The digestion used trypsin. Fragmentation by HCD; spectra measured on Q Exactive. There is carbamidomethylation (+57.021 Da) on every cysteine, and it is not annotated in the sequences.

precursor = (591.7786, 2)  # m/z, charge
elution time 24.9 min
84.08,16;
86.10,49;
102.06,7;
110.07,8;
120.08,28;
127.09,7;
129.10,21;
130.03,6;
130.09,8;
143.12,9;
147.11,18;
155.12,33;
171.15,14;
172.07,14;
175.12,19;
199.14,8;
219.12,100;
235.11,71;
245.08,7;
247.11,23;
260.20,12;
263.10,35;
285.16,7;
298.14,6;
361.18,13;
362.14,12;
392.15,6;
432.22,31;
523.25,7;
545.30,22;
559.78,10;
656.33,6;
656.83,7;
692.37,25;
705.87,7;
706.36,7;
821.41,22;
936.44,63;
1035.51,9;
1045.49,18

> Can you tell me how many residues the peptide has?
Residue count: 10.

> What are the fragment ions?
{"175.12": "y1", "361.18": "y3", "432.22": "y4", "545.30": "y5", "692.37": "y6", "821.41": "y7", "936.44": "y8", "1035.51": "y9", "247.11": "b2", "362.14": "b3", "298.14": "b3-CH4SO", "219.12": "a2", "559.78": "precursor-CH4SO++", "245.08": "internal DE", "392.15": "internal DEF", "86.10": "L/I immonium", "102.06": "E immonium", "120.08": "F immonium"}

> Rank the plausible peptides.
M(ox)VDEFIAGER - secure, 99%

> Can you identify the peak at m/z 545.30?
The peak at m/z 545.30 is y5: the last 5 residues (IAGER), charge 1+.